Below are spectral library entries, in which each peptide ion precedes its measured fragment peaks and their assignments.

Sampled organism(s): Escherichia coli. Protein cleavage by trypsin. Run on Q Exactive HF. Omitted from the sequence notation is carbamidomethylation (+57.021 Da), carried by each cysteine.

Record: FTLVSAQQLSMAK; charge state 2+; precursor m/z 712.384
101.073	12	?
104.055	9	imm. M
120.082	55	imm. F
129.098	29	?
130.086	11	y(1)-NH3
133.046	16	?
136.078	25	?
143.117	19	?
147.115	29	y(1)
159.089	12	?
171.117	11	?
173.122	19	?
175.122	10	?
176.110	18	?
185.152	46	?
186.121	12	?
187.119	19	?
199.172	18	?
200.122	10	?
201.125	21	y(2)-NH3
213.150	22	?
215.143	16	?
218.135	20	?
221.131	34	a(2)
227.167	11	?
231.115	58	b(2)-H2O
232.102	13	?
233.107	14	?
244.110	10	?
249.125	43	b(2)
261.116	23	?
262.139	16	?
278.114	8	?
311.170	8	?
338.208	9	?
339.178	11	?
344.194	94	b(3)-H2O
349.190	11	y(3)
362.207	25	b(3)
369.697	15	?
373.209	9	?
374.177	8	?
375.223	9	?
424.256	10	?
433.280	11	?
436.222	23	y(4)
452.250	12	?
549.312	10	y(5)
598.307	15	?
647.842	11	?
704.388	11	?
739.378	9	?
759.902	9	?
805.422	11	y(7)
834.409	8	?
876.460	24	y(8)
933.402	10	?
934.401	10	?
952.492	11	?
963.490	100	y(9)
1019.497	8	?
1023.533	11	?
1062.559	39	y(10)
1175.645	16	y(11)
Probability: 0.99

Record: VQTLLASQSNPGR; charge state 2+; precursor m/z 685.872
101.068	11	?
110.073	4	?
117.104	26	?
129.103	12	?
175.122	15	y(1)
187.145	5	internal-TL-CO
194.083	3	?
199.184	9	internal-LL-CO
200.142	4	a(2)
202.086	10	?
211.107	22	b(2)-NH3
215.142	13	internal-TL
216.101	9	internal-SQ
227.179	9	internal-LL
228.138	81	b(2)
230.105	16	?
235.060	3	?
242.153	3	?
311.177	23	b(3)-H2O
312.164	5	y(3)-NH3
325.191	4	?
328.229	13	?
329.187	58	b(3)
381.251	3	?
384.193	7	?
414.276	3	a(4)
424.254	20	b(4)-H2O
425.263	3	?
426.216	3	y(4)-NH3
430.259	3	?
442.269	13	b(4)
443.244	12	y(4)
456.287	3	internal-QTLL
463.214	3	?
483.255	12	?
484.266	3	?
530.265	23	y(5)
555.356	7	b(5)
563.308	4	y(11)-H2O^2
586.329	4	?
596.351	4	?
608.390	4	b(6)-H2O
626.392	3	b(6)
627.339	4	y(12)-H2O^2
658.322	14	y(6)
668.354	4	?
676.879	7	parent-H2O^2
677.383	8	parent-H2O^2 M+1
677.873	4	?
745.357	60	y(7)
816.395	100	y(8)
818.419	9	?
832.421	3	?
925.413	7	?
926.435	3	?
929.479	64	y(9)
931.500	10	?
960.485	4	?
1025.571	3	?
1042.558	26	b(10)
1070.541	3	?
1072.553	3	?
1143.609	63	y(11)
1145.600	17	?
Probability: 0.99